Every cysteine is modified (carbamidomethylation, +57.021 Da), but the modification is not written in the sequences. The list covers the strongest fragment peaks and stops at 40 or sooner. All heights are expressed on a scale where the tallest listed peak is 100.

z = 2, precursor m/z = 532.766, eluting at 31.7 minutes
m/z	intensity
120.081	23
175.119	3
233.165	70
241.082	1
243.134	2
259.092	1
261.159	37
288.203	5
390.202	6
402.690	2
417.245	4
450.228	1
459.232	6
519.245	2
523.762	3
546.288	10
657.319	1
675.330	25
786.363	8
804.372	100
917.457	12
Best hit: FLEEEELR
Assignment confidence: near certain
Next best: n/a
Mods: none | Chemical formula: C47H73N11O17 | Explained intensity: 100% | Bond coverage: 7 of 7 | Observed mass: 1063.517 Da | Stretches of unproven order: none
Marked peaks: 120.081 = imm(F), 175.119 = y1, 233.165 = a2, 241.082 = int. EE-H2O, 243.134 = int. LE, 259.092 = int. EE, 261.159 = b2, 288.203 = y2, 390.202 = b3, 402.690 = y6(2+), 417.245 = y3, 450.228 = y7-H2O(2+), 459.232 = y7(2+), 519.245 = b4, 523.762 = precursor-H2O(2+), 546.288 = y4, 657.319 = y5-H2O, 675.330 = y5, 786.363 = y6-H2O, 804.372 = y6, 917.457 = y7

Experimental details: Sample details: run type: standard. The peptide ions were fragmented by HCD. Source: synthetic peptides.